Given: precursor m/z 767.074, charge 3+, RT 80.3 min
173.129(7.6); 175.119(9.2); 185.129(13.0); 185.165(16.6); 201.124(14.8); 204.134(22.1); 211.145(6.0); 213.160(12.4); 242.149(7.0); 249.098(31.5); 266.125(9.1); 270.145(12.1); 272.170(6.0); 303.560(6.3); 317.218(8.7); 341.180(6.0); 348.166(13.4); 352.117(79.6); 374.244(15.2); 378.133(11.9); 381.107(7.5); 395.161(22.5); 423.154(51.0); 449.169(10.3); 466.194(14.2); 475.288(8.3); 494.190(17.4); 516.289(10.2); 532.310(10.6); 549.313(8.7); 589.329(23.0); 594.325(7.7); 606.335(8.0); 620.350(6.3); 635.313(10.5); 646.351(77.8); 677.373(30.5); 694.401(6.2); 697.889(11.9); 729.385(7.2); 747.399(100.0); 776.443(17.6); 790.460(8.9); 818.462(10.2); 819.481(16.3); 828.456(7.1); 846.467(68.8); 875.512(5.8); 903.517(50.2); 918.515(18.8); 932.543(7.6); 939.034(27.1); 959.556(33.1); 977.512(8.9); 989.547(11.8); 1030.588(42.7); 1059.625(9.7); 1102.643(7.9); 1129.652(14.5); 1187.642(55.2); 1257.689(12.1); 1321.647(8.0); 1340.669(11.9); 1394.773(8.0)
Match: SC[+47.9847]LAAGLLQHQVAIVTGGGTGIGK - 0.85
Chemical formula: C97H167N29O33S
Share of listed intensity explained: 69%
Ions assigned: 204.134 -> y2; 317.218 -> y3; 374.244 -> y4; 475.288 -> y5; 532.310 -> y6; 589.329 -> y7; 646.351 -> y8; 747.399 -> y9; 846.467 -> y10; 959.556 -> y11; 1030.588 -> y12; 1129.652 -> y13; 1394.773 -> y15; 697.889 -> y15++; 818.462 -> y17++; 903.517 -> y19++; 939.034 -> y20++; 352.117 -> b3; 423.154 -> b4; 494.190 -> b5; 635.313 -> b12++; 1340.669 -> b13; 729.385 -> y9-H2O; 828.456 -> y10-H2O; 620.350 -> y14-H2O++; 395.161 -> a4; 466.194 -> a5; 173.129 -> int VT-CO; 185.129 -> int LA; 185.165 -> int IV-CO; 201.124 -> int VT; 213.160 -> int IV; 242.149 -> int LQ; 266.125 -> int QH

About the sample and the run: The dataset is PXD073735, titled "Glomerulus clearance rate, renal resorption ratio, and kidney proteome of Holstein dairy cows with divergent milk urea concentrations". The sample was taken from Bos taurus. The proteins were cleaved with trypsin. Measurements were performed with Q Exactive HF as the instrument.